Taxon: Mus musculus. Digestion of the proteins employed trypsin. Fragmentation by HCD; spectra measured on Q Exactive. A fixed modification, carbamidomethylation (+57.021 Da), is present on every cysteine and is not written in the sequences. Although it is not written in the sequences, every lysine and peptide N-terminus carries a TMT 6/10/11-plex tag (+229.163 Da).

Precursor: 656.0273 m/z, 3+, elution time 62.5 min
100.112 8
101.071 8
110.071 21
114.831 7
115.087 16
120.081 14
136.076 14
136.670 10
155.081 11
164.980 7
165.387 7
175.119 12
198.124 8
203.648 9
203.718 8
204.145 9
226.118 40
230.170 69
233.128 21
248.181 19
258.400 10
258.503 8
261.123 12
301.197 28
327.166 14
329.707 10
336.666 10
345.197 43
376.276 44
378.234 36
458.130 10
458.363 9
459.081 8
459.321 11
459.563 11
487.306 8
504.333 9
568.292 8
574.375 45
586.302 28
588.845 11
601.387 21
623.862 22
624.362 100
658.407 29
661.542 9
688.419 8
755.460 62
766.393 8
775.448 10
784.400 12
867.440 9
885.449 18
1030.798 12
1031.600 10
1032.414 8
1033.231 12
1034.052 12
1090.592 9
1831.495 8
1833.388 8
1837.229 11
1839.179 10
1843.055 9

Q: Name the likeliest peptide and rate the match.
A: N[Deamidated]GPSPTTPQTPGPQK
Chance of being right: 99%

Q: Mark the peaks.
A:
mz,ion
101.071,Q immonium
230.170,whole tag
301.197,y(3)^2
327.166,int. TPQ
329.707,y(4)^2
345.197,b(1)
376.276,y(1)
378.234,y(5)^2
487.306,y(2)-17
504.333,y(2)
568.292,b(4)-18
586.302,b(4)
601.387,y(3)
658.407,y(4)
755.460,y(5)
766.393,b(6)-18
784.400,b(6)
867.440,b(7)-18
885.449,b(7)